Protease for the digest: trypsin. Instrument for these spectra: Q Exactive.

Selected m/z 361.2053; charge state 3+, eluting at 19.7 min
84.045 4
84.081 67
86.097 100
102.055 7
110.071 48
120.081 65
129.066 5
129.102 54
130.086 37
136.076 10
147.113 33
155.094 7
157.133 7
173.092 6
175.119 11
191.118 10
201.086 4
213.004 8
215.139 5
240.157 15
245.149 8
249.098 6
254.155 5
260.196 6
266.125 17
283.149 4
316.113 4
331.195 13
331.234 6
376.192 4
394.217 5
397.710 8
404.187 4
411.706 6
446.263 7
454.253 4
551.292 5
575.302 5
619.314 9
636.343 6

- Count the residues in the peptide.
  9 amino acid residues.

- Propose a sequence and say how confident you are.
  HQKLEDALK [99%]

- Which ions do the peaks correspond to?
  84.045 = imm. E-H2O; 84.081 = imm. K-NH3; 86.097 = imm. L/I; 102.055 = imm. E; 110.071 = imm. H; 129.102 = y(1)-H2O; 130.086 = y(1)-NH3; 147.113 = y(1); 245.149 = b(4)-H2O²⁺; 249.098 = b(2)-NH3; 254.155 = b(4)²⁺; 260.196 = y(2); 266.125 = b(2); 316.113 = internal-EDA; 331.234 = y(3); 376.192 = b(6)²⁺; 394.217 = b(3); 411.706 = b(7)²⁺; 446.263 = y(4); 575.302 = y(5); 619.314 = b(5)-NH3; 636.343 = b(5)

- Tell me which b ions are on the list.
  b2, b3, b4, b5, b6 and b7.